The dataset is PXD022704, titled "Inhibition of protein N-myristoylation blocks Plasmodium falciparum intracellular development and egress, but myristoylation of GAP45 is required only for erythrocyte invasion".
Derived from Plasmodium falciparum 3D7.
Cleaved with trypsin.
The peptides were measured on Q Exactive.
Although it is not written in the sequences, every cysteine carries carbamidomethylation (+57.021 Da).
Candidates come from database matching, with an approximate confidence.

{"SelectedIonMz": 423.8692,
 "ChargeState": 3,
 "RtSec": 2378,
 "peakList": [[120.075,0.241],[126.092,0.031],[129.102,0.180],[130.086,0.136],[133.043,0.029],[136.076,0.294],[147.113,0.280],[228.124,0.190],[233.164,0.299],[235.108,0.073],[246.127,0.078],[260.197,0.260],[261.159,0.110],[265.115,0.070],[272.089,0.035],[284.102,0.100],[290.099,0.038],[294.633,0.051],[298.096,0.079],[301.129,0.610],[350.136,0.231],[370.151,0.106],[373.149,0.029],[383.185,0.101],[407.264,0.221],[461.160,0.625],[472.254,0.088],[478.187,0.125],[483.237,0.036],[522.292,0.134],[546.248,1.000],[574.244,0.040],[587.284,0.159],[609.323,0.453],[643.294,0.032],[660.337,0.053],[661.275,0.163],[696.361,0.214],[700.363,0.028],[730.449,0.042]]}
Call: YHCISSDFLK 99%
Formula: C57H84N14O17S | Error: -0.1 ppm | Explained intensity: 77% | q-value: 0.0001 | Protein match: Uncharacterized protein (PF3D7_1434400, Q8ILC0) | Position in protein: 70-79 | Precursor neutral mass: 1268.586 Da | Order not fixed by the main ion series: Y1-H2
Identified fragments:
* 147.113 = y1
* 260.197 = y2
* 407.264 = y3
* 522.292 = y4
* 609.323 = y5
* 696.361 = y6
* 301.129 = b2
* 461.160 = b3
* 574.244 = b4
* 661.275 = b5
* 129.102 = y1-H2O
* 130.086 = y1-NH3
* 546.248 = a4
* 233.164 = int(FL-CO)
* 261.159 = int(FL)
* 272.089 = int(SSD-H2O)
* 290.099 = int(SSD)
* 298.096 = int(HC)
* 350.136 = int(SDF)
* 133.043 = imm C(cam)
* 136.076 = imm Y